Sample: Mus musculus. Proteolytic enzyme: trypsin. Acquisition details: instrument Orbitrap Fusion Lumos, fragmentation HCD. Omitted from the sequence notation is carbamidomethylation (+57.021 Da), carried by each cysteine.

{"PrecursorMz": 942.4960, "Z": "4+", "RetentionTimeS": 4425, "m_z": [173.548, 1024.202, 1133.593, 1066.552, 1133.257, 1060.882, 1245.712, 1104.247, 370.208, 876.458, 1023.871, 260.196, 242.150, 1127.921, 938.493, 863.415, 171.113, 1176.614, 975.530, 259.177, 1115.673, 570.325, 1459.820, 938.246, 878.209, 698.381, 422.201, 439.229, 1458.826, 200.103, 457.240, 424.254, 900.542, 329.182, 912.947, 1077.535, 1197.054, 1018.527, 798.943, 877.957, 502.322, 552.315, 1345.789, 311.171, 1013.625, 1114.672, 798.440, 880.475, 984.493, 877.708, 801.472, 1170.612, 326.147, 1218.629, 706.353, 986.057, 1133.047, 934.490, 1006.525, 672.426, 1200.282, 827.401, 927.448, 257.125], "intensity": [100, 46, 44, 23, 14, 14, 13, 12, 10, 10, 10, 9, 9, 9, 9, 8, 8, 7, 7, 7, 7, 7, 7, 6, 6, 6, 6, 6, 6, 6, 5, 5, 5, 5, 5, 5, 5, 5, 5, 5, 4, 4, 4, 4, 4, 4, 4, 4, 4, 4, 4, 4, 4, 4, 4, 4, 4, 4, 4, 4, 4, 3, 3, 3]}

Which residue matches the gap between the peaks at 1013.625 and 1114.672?
Peak-to-peak difference 101.047; matches threonine (T), residue mass 101.048.

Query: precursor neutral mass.
The calculation (m/z − 1.00728) × 4 returns 3765.955 Da.

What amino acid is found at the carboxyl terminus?
Lysine, K.

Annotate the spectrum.
260.196: y2 +LK
502.322: y4 +LE
672.426: y6 +AV
801.472: y7 +E
900.542: y8 +V
1013.625: y9 +L
1114.672: y10 +T
1245.712: y11 +M
1458.826: y13 +NV
798.440: y14²⁺ +H
986.057: y17²⁺ +LVY
1023.871: y27³⁺
1066.552: y28³⁺ +Q
1104.247: y29³⁺ +I
1133.257: y30³⁺ +S
1218.629: y33³⁺ +GAQ
171.113: b2 +LG
242.150: b3 +A
370.208: b4 +Q
457.240: b5 +S
570.325: b6 +I
698.381: b7 +Q
439.229: b5-H2O
552.315: b6-H2O
1077.535: b20-H2O²⁺
938.246: prec-NH3⁴⁺
257.125: int GAQ
311.171: int QSI-H2O
329.182: int QSI
798.943: y14²⁺ iso1
938.493: prec-NH3⁴⁺ iso1
1133.593: y30³⁺ iso1
1459.820: y13 iso1

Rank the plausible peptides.
* LGAQSIQPTANLDRTDDLVYHNVMTLVEAVLELK - very high

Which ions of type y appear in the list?
y2, y4, y6, y7, y8, y9, y10, y11, y13, y14, y17, y27, y28, y29, y30 and y33.

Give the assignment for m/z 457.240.
The ion at m/z 457.240 is b5, corresponding to the first 5 residues (LGAQS), charge 1+.

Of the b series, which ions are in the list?
b2, b3, b4, b5, b6 and b7.